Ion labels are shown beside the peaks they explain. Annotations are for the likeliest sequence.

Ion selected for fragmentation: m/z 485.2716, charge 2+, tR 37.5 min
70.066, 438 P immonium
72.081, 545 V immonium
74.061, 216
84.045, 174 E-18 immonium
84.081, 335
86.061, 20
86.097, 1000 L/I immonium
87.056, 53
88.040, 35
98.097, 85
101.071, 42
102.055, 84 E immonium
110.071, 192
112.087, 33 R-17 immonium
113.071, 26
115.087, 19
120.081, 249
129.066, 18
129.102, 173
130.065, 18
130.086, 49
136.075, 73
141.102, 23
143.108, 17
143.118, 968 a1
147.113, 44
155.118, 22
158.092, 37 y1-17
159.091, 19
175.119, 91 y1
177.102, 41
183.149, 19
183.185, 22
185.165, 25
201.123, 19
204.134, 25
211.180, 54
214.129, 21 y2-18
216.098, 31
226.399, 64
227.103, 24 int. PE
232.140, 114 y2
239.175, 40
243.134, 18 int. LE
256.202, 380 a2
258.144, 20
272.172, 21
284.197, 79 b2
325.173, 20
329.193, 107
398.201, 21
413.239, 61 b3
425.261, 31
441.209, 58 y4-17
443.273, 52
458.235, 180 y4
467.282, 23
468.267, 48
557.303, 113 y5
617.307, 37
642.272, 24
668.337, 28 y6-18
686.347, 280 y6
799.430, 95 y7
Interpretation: (cam)-LLEVPEGR
ID confidence: probable, 90%
Lower-ranked matches: nothing close
Modifications: carbamidomethylation on the N-terminus | Formula: C42H72N12O14 | Monoisotopic mass: 968.5291 Da | Error: -0.5 ppm | Measured neutral mass: 968.529 Da

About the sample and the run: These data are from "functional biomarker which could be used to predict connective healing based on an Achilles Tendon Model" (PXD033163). Species: Homo sapiens. Sample conditions: material: Achilles tendon biopsy; clinical group: acute Achilles tendon rupture; method: C18 nanoLC, Q Exactive HF, data-dependent HCD. Protease: trypsin. For these spectra the fragmentation method was HCD.